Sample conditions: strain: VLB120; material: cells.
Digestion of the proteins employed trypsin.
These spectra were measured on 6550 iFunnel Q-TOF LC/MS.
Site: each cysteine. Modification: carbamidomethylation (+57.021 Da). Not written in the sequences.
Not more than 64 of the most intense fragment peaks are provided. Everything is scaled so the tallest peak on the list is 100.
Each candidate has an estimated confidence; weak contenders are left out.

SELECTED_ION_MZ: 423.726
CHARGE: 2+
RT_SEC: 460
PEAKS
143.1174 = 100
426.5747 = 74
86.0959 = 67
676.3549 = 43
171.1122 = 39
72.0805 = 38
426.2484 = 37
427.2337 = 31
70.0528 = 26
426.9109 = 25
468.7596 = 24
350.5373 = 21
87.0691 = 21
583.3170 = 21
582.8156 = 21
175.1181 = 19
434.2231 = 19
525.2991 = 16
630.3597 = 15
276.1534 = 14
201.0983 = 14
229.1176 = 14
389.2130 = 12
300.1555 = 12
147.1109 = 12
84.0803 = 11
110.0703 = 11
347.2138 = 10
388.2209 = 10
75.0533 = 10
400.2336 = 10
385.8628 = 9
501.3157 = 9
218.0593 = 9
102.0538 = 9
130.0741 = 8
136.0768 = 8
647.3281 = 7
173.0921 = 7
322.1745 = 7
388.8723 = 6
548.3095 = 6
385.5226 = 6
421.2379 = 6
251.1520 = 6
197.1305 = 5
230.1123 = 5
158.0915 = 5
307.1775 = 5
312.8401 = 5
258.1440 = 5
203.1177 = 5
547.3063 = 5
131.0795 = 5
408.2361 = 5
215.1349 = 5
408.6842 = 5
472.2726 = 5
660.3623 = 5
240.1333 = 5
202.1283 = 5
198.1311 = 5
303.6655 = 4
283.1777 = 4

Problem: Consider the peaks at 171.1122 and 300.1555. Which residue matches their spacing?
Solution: With a residue mass of 129.0426, glutamate (E) matches the gap of 129.0433.

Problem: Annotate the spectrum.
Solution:
mz,ion
147.1109,y1 +K
276.1534,y2 +E
434.2231,y4 +SA
547.3063,y5 +L
676.3549,y6 +E
388.2209,y7^2 +V
171.1122,b2 +AV
300.1555,b3 +E
258.1440,y2-H2O
143.1174,a2
72.0805,imm(V)
84.0803,imm(K-NH3)
86.0959,imm(L/I)
102.0538,imm(E)

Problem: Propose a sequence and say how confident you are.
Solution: AVELSAEK
Est. probability: 0.90

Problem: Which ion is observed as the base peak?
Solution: Ion: a2. m/z: 143.1174. Corresponds to the first 2 residues (AV), charge 1+, minus CO.

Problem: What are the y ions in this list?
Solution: y1, y2, y4, y5, y6 and y7.

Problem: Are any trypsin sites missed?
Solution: Zero.

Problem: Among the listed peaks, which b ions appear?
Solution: b2 and b3.